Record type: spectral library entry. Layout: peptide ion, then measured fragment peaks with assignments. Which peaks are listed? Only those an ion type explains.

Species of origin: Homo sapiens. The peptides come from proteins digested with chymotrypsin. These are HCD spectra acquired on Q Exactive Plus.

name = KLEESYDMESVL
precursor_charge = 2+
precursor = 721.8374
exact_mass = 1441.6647
|mass|int|annotation|
|---|---|---|
|102.055|3381|imm E|
|104.053|4194|imm M|
|132.102|3357|y1|
|136.076|2568|imm Y|
|231.170|2988|y2|
|366.128|729|SYD internal|
|371.231|1100|b3|
|500.272|882|b4|
|569.293|645|b5-H2O|
|587.303|1580|b5|
|597.754|662|b10-H2O^2+|
|750.369|2141|b6|
|847.375|942|b7-H2O|
|865.391|9141|b7|
|978.415|876|b8-H2O|
|996.432|5923|b8|
|1107.461|648|b9-H2O|
|1125.472|2683|b9|
|1194.494|10000|b10-H2O|
|1212.506|4136|b10|
Confidence in the match: near certain

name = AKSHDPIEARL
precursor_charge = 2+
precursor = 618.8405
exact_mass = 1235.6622
|mass|int|annotation|
|---|---|---|
|102.054|421|imm E|
|110.070|1225|imm H|
|132.100|440|y1|
|200.139|1341|b2|
|269.158|472|b3-H2O|
|287.170|464|b3|
|296.159|336|IEA-H2O internal|
|314.170|1271|IEA internal|
|322.111|380|SHD-H2O internal|
|340.123|1507|SHD internal|
|359.239|1903|y3|
|396.235|528|a4|
|424.230|898|b4|
|475.755|2099|y8^2+|
|510.267|449|y9-H2O^2+|
|519.272|3300|y9^2+|
|539.254|2374|b5|
|583.323|657|y10^2+|
|609.829|1059|p-H2O^2+|
|698.418|10000|y6|
|813.445|2832|y7|
|878.427|665|b8|
|950.504|1129|y8|
|1037.537|1993|y9|
Confidence in the match: near certain

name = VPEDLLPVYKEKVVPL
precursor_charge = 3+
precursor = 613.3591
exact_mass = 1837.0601
|mass|int|annotation|
|---|---|---|
|102.055|120|imm E|
|136.075|728|imm Y|
|169.133|1035|a2|
|197.128|865|b2|
|199.107|646|PE-CO internal|
|201.123|143|DL-CO internal|
|227.102|956|PE internal|
|229.117|390|DL internal|
|229.154|10000|y2|
|245.076|262|ED internal|
|292.165|162|YK internal|
|326.171|141|b3|
|328.223|397|y3|
|340.149|146|EDL-H2O internal|
|342.129|1647|PED internal|
|358.160|624|EDL internal|
|360.193|122|PVY internal|
|441.198|230|b4|
|455.212|1788|PEDL internal|
|456.282|229|EKVV internal|
|471.245|131|EDLL internal|
|485.307|155|KEKV internal|
|488.289|287|PVYK internal|
|526.285|249|a5|
|554.281|385|b5|
|568.296|1919|PEDLL internal|
|580.337|2715|y15^3+|
|586.357|657|y10^2+|
|617.330|154|PVYKE internal|
|639.371|247|a6|
|642.898|161|y11^2+|
|665.350|143|PEDLLP internal|
|667.365|706|b6|
|684.428|207|y6|
|697.389|203|b12-H2O^2+|
|706.394|486|b12^2+|
|745.424|296|PVYKEK internal|
|755.927|900|b13^2+|
|756.948|389|y13^2+|
|764.417|280|b7|
|805.465|168|b14^2+|
|812.524|255|y7|
|821.474|270|y14^2+|
|863.489|116|b8|
|870.004|146|y15^2+|
|957.572|123|y8-H2O|
|975.589|309|y8|
|1056.641|450|y9-H2O|
|1171.706|395|y10|
|1510.854|226|b13|
Confidence in the match: near certain

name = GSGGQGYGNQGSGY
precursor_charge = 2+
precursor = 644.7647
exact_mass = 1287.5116
|mass|int|annotation|
|---|---|---|
|101.071|1226|imm Q|
|117.066|537|a2|
|127.050|662|b2-H2O|
|136.076|6544|imm Y|
|145.061|968|b2|
|182.081|10000|y1|
|184.072|1361|b3-H2O|
|202.082|653|b3|
|221.092|628|y2-H2O|
|239.102|6873|y2|
|243.109|1439|GGQ internal|
|259.103|836|b4|
|300.129|1044|GNQ internal|
|326.135|879|y3|
|365.146|1493|y4-H2O|
|369.152|852|b5-H2O|
|370.137|1332|b5-NH3|
|383.155|561|y4|
|387.162|853|b5|
|426.171|634|b6-H2O|
|427.156|776|b6-NH3|
|444.186|877|b6|
|493.203|697|y5-H2O|
|511.212|872|y5|
|579.250|540|a7|
|589.232|1919|b7-H2O|
|590.215|774|b7-NH3|
|607.244|1005|b7|
|647.249|796|b8-NH3|
|682.270|536|y7|
Confidence in the match: near certain

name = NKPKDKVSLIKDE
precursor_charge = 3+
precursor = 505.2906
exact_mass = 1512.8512
|mass|int|annotation|
|---|---|---|
|102.055|712|imm E|
|130.050|357|y1-H2O|
|148.060|1138|y1|
|225.135|889|b2-H2O|
|226.118|5229|b2-NH3|
|243.145|1358|b2|
|245.076|507|y2-H2O|
|263.087|1743|y2|
|300.193|240|VSL internal|
|314.207|310|SLI internal|
|323.171|230|b3-NH3|
|341.182|886|PKD internal|
|356.212|716|b6^2+|
|372.226|224|KDK internal|
|391.181|4062|y3|
|396.741|500|b7-H2O^2+|
|397.232|875|b7-NH3^2+|
|405.744|1449|b7^2+|
|424.579|278|y11^3+|
|466.275|373|y8^2+|
|467.278|459|y12^3+|
|469.277|1488|KPKD internal|
|497.290|227|b9-NH3^2+|
|499.290|693|p-H2O^3+|
|499.616|1966|p-NH3^3+|
|553.832|720|b10-NH3^2+|
|568.345|2206|PKDKV internal|
|583.317|391|b5|
|587.835|861|y10^2+|
|617.353|899|y5|
|627.358|1044|y11-H2O^2+|
|636.363|10000|y11^2+|
|655.377|682|PKDKVS internal|
|683.907|221|b12^2+|
|686.369|331|y6-H2O|
|700.409|283|y12^2+|
|704.381|4215|y6|
|711.408|540|b6|
|803.447|1019|y7|
|931.538|349|y8|
|1046.567|1178|y9|
|1174.662|226|y10|
Confidence in the match: near certain